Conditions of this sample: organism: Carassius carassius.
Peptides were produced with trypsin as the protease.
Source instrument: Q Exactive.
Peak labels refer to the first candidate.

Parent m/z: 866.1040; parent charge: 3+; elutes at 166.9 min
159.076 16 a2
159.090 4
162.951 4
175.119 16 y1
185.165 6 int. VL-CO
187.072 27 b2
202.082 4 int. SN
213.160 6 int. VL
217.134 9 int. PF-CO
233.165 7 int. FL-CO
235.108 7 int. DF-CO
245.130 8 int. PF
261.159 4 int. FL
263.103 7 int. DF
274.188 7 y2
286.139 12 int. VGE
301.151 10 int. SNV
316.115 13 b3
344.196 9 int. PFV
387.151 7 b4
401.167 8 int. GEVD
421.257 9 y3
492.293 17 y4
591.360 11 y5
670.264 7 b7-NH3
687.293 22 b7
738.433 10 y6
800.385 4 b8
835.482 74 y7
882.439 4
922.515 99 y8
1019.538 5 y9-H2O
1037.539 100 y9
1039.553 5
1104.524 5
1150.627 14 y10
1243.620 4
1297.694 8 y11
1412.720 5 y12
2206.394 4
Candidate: DAEASNVLVGEVDFLDSPFVAFVR 99%
Elemental formula: C118H178N28O38
Bonds covered: 17 of 23
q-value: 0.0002
Observed mass: 2595.290 Da
Residues the ladder does not order: D1-A2, S5-V7, V9-V12